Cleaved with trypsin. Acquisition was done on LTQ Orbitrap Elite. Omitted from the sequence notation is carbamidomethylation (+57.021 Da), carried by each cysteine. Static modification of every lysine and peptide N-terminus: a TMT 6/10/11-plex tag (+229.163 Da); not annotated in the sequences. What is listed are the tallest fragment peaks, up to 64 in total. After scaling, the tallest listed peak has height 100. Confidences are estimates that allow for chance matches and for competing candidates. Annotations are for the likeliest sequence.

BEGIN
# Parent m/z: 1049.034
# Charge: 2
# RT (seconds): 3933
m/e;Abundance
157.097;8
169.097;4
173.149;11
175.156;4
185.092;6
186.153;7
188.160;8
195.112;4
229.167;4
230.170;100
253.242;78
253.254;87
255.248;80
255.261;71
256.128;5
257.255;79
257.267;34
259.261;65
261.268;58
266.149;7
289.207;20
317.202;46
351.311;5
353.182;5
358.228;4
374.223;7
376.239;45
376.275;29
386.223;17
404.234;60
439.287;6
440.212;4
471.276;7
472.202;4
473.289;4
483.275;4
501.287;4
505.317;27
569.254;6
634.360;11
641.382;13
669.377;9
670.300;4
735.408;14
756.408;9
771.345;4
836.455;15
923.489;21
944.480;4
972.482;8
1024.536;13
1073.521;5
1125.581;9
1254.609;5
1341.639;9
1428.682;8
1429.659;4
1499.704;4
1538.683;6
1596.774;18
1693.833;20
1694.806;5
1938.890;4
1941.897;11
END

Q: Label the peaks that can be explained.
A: y1 376.28, y2 505.32, y3 634.36, y4 735.41, y5 836.46, y6 923.49, y7 1024.54, y8 1125.58, y11 1428.68, y13 1596.77, y14 1693.83, b1 317.20, b2 404.23, b3 501.29, b5 669.38, b6 756.41, b8 972.48, b9 1073.52, b2-18 386.22, b3-18 483.28, a1 289.21, a2 376.24, a3 473.29, a5 641.38, internal-PAS 256.13, internal-PPA 266.15, internal-SPPA 353.18, internal-PPASS 440.21, internal-PASSE 472.20, internal-PPASSE 569.25, whole tag 230.17

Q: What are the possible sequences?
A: SSPPASSETTSTTEEK (confidence 99%)

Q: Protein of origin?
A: LEM domain-containing protein (MGAL_10B036253, A0A8B6C2F3), residues 226 to 241.

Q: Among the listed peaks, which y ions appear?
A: y1, y2, y3, y4, y5, y6, y7, y8, y11, y13 and y14.

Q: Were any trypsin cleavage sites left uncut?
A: No, none.

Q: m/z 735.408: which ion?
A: The peak at m/z 735.408 is assigned to y4, which represents the last 4 residues (TEEK), charge 1+.